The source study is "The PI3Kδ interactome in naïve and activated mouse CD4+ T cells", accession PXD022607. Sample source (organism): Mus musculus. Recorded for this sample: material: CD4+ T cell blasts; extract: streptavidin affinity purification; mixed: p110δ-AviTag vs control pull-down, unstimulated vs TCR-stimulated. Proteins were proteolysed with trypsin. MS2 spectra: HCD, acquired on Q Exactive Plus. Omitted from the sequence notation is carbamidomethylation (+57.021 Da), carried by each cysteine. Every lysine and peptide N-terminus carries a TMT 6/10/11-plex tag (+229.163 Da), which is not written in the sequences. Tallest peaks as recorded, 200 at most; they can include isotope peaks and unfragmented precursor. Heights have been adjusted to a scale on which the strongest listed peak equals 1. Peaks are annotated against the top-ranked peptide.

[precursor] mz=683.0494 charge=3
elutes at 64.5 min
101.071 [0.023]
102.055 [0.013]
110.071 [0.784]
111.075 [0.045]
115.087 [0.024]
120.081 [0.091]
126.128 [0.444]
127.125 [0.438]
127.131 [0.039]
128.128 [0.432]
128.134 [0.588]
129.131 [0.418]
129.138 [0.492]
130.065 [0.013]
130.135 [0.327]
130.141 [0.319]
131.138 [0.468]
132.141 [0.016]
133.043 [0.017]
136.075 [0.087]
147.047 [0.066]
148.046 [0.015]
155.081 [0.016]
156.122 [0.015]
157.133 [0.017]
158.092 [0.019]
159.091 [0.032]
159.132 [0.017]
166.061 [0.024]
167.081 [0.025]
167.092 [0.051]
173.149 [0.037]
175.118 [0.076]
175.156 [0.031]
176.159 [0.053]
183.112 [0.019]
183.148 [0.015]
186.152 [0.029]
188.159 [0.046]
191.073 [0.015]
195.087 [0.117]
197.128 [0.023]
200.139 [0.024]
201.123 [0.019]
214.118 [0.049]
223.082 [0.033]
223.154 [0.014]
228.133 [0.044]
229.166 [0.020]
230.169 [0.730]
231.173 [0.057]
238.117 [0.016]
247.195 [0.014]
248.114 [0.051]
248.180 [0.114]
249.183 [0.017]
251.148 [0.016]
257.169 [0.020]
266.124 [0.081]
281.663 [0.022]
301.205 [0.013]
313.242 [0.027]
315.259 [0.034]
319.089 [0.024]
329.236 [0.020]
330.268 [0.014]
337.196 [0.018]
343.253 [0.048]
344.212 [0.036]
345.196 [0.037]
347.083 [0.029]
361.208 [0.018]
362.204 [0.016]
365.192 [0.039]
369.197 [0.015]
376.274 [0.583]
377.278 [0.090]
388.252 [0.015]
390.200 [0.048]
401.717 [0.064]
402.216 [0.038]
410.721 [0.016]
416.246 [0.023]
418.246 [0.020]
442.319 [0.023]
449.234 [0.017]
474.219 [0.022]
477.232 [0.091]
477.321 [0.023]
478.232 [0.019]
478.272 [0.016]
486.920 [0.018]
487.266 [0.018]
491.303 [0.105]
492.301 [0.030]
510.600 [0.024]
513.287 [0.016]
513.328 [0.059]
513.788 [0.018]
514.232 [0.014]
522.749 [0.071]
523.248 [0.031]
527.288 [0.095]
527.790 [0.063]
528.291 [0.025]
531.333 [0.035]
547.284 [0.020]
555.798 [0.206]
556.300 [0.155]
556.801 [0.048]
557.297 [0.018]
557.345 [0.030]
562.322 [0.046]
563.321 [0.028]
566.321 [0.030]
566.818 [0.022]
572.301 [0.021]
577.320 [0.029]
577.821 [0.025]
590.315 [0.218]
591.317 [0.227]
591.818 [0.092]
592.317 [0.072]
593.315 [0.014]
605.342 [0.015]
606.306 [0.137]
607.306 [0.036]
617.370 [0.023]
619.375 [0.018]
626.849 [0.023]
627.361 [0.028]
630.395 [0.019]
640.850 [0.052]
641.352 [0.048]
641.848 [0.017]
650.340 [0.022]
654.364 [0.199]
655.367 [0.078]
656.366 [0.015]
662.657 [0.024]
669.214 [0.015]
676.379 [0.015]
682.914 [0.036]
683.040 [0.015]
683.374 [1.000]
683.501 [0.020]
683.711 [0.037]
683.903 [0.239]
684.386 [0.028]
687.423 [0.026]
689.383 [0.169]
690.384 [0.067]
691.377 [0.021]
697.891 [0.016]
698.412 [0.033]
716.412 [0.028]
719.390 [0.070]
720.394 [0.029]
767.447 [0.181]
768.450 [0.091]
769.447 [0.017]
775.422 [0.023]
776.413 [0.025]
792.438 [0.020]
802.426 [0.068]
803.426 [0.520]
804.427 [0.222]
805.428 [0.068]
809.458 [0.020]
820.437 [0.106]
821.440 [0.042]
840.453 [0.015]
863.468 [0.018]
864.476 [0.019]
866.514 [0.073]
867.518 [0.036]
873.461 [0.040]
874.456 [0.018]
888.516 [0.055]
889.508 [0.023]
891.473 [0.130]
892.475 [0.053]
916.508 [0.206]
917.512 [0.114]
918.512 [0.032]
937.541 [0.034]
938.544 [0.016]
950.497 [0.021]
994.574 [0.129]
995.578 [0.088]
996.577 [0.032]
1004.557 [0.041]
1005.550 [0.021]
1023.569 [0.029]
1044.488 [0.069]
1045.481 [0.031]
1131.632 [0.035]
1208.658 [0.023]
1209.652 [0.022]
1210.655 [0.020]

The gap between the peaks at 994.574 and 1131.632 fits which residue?
Spacing 137.058 -> histidine (H), residue mass 137.059.

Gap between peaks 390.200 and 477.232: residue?
gap=87.032; residue=serine (S); residue mass=87.032

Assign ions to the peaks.
y1: 376.274
y2: 491.303
y3: 654.364
y4: 767.447
y5: 866.514
y7: 994.574
y8: 1131.632
y8++: 566.321
b1: 390.200
b2: 477.232
b3: 590.315
b4: 689.383
b5: 803.426
b6: 916.508
b7++: 527.288
b8++: 555.798
b9++: 591.317
b10++: 640.850
b3-H2O: 572.301
b8-NH3++: 547.284
a1: 362.204
a2: 449.234
a3: 562.322
a6: 888.516
int(HG-CO): 167.092
int(SI-H2O): 183.112
int(HG): 195.087
int(NI-CO): 200.139
int(SI): 201.123
int(VN): 214.118
int(IH-CO): 223.154
int(NI): 228.133
int(IH): 251.148
int(HGA): 266.124
int(NIH): 365.192
imm(H): 110.071
imm(C(cam)): 133.043
imm(Y): 136.075
tag ion: 230.169
tag reporter: 126.128
tag reporter: 127.125
tag reporter: 127.131
tag reporter: 128.128
tag reporter: 128.134
tag reporter: 129.131
tag reporter: 129.138
tag reporter: 130.135
tag reporter: 130.141
tag reporter: 131.138
imm(H) isotope: 111.075
tag reporter isotope: 132.141
tag ion isotope: 231.173
y1 isotope: 377.278
b2 isotope: 478.232
b7++ isotope: 527.790
b7++ 2nd isotope: 528.291
b8++ isotope: 556.300
b8++ 2nd isotope: 556.801
a3 isotope: 563.321
y8++ isotope: 566.818
b9++ isotope: 591.818
b9++ 2nd isotope: 592.317
b10++ isotope: 641.352
b10++ 2nd isotope: 641.848
y3 isotope: 655.367
y3 2nd isotope: 656.366
b4 isotope: 690.384
y4 isotope: 768.450
y4 2nd isotope: 769.447
b5 isotope: 804.427
b5 2nd isotope: 805.428
y5 isotope: 867.518
b6 isotope: 917.512
b6 2nd isotope: 918.512
y7 isotope: 995.578
y7 2nd isotope: 996.577

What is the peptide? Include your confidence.
CSIVNIHGAVLYDK (confidence 99%)

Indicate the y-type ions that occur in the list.
y1, y2, y3, y4, y5, y7 and y8.

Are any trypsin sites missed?
None were missed.

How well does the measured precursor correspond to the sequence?
-3.6 ppm, based on a calculated m/z of 683.0519.